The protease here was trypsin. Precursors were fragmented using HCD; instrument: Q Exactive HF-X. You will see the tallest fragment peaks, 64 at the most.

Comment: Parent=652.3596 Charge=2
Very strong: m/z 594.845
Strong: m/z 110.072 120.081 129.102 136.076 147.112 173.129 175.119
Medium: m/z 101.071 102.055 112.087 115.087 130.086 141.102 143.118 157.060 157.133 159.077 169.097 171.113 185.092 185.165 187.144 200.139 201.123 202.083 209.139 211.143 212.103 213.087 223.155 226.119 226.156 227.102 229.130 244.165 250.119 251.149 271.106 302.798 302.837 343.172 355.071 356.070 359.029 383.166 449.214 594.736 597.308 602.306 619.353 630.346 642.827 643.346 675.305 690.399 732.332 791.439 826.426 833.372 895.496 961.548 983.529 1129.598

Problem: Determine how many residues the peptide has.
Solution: Residues: 12.

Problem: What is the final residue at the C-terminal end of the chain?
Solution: Arginine, written R.

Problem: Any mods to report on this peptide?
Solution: None.

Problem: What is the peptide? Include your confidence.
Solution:
#1 DARGLTPLAYAR | 0.99

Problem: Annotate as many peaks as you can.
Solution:
* 594.845 = y11++
* 136.076 = imm Y
* 175.119 = y1
* 961.548 = y9
* 895.496 = b9
* 791.439 = y7
* 343.172 = b3
* 159.077 = a2
* 1129.598 = b11
* 229.130 = y2-NH3
* 112.087 = imm R-NH3
* 383.166 = b4-NH3